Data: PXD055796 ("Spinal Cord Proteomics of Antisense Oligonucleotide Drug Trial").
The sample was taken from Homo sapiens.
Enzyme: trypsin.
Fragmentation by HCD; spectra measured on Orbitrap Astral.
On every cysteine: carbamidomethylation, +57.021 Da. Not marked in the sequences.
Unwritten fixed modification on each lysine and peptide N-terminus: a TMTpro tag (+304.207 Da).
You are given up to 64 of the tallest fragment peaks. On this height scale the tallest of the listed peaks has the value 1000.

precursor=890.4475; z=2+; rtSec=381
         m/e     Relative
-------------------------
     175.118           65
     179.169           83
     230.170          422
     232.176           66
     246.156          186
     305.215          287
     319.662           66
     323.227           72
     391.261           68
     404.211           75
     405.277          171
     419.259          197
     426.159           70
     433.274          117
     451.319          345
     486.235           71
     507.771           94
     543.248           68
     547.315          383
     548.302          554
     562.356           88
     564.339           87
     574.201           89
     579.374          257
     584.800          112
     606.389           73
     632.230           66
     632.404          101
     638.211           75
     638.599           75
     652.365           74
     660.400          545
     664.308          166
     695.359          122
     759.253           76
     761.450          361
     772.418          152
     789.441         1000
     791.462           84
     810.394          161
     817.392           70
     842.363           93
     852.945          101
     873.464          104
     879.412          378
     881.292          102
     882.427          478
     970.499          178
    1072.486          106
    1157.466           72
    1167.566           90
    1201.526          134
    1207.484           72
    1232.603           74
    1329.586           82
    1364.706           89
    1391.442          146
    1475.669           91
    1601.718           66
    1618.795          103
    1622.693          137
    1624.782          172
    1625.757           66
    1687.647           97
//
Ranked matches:
* QDFN[+0.9840]MMEQK	99%
Modified residues: deamidation on N4
Molecular formula: C64[13C]14H124N14[15N]4O24S2
Intensity explained: 26%
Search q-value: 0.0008
Taxon: Homo sapiens
Neutral mass: 1778.880 Da
Explained peaks: 305.215 intact tag, 405.277 a1, 433.274 b1, 451.319 y1, 548.302 b2, 562.356 y2-NH3, 579.374 y2, 695.359 b3, 810.394 b4, 970.499 y5, 1072.486 b6, 1201.526 b7, 1232.603 y7, 1329.586 b8